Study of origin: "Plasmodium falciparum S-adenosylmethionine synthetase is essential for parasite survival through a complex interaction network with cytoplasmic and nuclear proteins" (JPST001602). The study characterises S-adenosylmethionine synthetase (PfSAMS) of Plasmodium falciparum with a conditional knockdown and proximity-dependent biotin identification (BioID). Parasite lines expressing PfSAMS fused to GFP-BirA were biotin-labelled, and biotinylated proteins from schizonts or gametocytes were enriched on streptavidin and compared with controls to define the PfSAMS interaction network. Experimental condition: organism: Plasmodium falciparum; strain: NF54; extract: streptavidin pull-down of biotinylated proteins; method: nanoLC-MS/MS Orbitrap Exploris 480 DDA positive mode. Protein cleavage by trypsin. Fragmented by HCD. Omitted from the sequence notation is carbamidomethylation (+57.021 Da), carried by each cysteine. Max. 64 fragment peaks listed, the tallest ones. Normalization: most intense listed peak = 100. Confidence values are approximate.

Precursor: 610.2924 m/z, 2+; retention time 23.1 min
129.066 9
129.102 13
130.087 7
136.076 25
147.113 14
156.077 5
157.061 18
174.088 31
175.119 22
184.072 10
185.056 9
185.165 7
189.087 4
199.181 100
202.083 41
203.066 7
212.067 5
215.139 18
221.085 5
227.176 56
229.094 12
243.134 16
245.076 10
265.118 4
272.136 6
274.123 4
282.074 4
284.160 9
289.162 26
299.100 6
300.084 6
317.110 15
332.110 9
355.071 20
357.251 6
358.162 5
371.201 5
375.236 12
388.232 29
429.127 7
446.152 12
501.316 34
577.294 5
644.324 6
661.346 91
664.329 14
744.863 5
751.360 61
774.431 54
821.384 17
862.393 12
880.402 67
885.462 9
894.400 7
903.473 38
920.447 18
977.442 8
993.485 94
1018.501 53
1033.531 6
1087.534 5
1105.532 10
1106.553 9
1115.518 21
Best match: NSDELCIVNR (99%)
Modified residues: only the fixed ones | Formula: C48H82N16O19S | Calculated mass: 1218.5663 Da | Error: +3.2 ppm | Bond coverage: 9 of 9 | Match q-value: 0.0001 | Measured neutral mass: 1218.570 Da | Residues whose order the peaks leave open: none
Matched peaks:
174.088,a2
175.119,y1
184.072,b2-H2O
185.056,b2-NH3
202.083,b2
203.066,int. SD
215.139,int. EL-CO
243.134,int. EL
245.076,int. DE
272.136,y2-NH3
274.123,int. LC
289.162,y2
299.100,b3-H2O
300.084,b3-NH3
317.110,b3
332.110,int. SDE
358.162,int. DEL
371.201,y3-NH3
388.232,y3
429.127,b4-NH3
446.152,b4
501.316,y4
644.324,y5-NH3
661.346,y5
774.431,y6
885.462,y7-H2O
903.473,y7
1018.501,y8
1105.532,y9
Likely co-fragmented peptide: LIIESSSDTVR, 2+, precursor 610.33. Ions: b2 227.176, y3 375.236, y5 577.294, y6 664.329, y7 751.360, y8 880.402, y9 993.485